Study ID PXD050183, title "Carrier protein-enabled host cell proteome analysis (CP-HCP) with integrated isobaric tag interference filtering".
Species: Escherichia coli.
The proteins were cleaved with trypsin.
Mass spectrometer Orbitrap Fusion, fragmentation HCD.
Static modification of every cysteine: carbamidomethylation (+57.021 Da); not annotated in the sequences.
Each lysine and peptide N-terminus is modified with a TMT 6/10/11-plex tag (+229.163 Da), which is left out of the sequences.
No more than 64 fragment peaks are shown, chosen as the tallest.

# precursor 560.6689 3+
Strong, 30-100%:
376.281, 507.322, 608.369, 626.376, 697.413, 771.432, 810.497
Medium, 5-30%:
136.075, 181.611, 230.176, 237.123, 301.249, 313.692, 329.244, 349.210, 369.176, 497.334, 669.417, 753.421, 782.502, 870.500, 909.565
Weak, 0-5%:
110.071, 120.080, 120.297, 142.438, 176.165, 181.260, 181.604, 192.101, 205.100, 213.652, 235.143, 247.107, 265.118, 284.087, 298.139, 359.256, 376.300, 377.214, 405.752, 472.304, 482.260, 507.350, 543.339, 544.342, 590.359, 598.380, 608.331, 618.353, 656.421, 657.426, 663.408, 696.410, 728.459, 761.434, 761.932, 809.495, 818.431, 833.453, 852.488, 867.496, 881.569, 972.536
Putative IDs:
1. VPAEALVYTMK 0.99
Elemental formula: C72[13C]8H132N14[15N]2O20S
Monoisotopic mass: 1678.9734 Da
Precursor error: +6.8 ppm
Intensity explained: 77%
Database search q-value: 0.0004
Protein match: Glycine--tRNA ligase beta subunit (glyS, P00961)
Position in protein: 272-282
Taxon: Escherichia coli
Observed mass: 1678.985 Da
Cleavage: one end was not made by the enzyme
Stretches of unproven order: P2-A3
Fragment ions: 136.075 (imm(Y)), 301.249 (a1), 329.244 (b1), 359.256 (y1-NH3), 376.281 (y1), 377.214 (y4-H2O++), 497.334 (b3), 507.322 (y2), 590.359 (y3-H2O), 598.380 (a4), 608.369 (y3), 626.376 (b4), 669.417 (a5), 697.413 (b5), 753.421 (y4-H2O), 771.432 (y4), 782.502 (a6), 810.497 (b6), 852.488 (y5-H2O), 870.500 (y5), 881.569 (a7), 909.565 (b7)